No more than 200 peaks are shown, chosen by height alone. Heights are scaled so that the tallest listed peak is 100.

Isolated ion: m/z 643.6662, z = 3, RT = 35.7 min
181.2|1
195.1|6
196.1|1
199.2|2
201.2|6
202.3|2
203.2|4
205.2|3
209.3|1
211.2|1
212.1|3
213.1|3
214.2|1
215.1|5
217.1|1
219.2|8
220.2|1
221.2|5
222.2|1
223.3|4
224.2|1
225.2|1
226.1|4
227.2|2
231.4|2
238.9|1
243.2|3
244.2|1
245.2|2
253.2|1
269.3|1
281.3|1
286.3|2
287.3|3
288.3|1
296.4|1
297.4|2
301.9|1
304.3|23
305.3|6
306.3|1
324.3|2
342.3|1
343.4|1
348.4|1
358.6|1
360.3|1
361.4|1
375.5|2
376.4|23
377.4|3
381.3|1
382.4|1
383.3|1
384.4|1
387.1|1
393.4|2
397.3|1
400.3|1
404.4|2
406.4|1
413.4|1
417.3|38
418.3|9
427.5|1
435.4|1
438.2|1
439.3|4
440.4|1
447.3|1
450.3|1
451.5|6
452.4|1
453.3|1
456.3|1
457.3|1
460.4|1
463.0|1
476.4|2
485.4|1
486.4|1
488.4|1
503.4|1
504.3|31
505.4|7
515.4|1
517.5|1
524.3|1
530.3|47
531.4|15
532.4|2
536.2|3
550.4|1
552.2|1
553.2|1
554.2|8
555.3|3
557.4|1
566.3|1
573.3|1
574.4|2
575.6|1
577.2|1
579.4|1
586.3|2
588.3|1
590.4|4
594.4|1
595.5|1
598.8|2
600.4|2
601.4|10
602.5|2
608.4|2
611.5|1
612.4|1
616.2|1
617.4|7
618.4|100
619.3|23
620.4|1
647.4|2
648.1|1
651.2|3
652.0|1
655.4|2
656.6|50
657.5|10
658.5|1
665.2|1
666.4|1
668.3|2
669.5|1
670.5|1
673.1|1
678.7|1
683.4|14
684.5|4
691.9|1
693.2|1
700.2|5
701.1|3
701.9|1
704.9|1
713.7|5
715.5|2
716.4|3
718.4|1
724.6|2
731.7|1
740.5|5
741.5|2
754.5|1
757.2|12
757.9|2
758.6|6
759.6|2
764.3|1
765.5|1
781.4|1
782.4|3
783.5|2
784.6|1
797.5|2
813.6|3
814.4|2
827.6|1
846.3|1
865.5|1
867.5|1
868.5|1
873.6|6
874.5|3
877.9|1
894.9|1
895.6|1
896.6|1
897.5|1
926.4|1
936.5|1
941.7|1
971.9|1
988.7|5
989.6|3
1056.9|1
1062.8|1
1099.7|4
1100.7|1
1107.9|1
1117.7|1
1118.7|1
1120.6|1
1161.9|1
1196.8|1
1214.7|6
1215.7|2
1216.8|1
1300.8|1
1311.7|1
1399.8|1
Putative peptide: [+304.2054]-AQNPPEDDEVLIER (firm)
Monoisotopic mass: 1927.9794 Da | Error: -1.4 ppm | Explained intensity: 60% | From protein: E3 ubiquitin-protein ligase TRIM56 (Trim56, A6J044) | Protein positions: 419-432 | Precursor neutral mass: 1927.977 Da
Fragment matches: y2 304.3 | y3 417.3 | y4 530.3 | y6 758.6 | y7 873.6 | y8 988.7 | y10 1214.7 | y11++ 656.6 | y12++ 713.7 | b1 376.4 | b2 504.3 | b3 618.4 | b4 715.5 | b11++ 757.2 | b12++ 813.6 | y2-H2O 286.3 | y6-H2O 740.5 | y9-H2O 1099.7 | b3-NH3 601.4 | a2 476.4 | a3 590.4 | b1 iso1 377.4 | y3 iso1 418.3 | b2 iso1 505.4 | y4 iso1 531.4 | b3-NH3 iso1 602.5 | b3 iso1 619.3 | y6 iso1 759.6 | y7 iso1 874.5 | y8 iso1 989.6 | y9-H2O iso1 1100.7 | y10 iso1 1215.7

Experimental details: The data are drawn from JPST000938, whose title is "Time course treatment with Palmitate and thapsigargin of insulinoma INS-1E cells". Species of origin: Rattus rattus. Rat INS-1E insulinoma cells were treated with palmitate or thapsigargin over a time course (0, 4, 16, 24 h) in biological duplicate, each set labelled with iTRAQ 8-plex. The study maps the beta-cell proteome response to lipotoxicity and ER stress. Sample details: material: INS-1E insulinoma cells; strain: INS-1E. Digestion of the proteins employed trypsin. Acquired on LTQ Orbitrap Velos with CID. Low-resolution MS/MS; allow 0.5 m/z on fragment masses.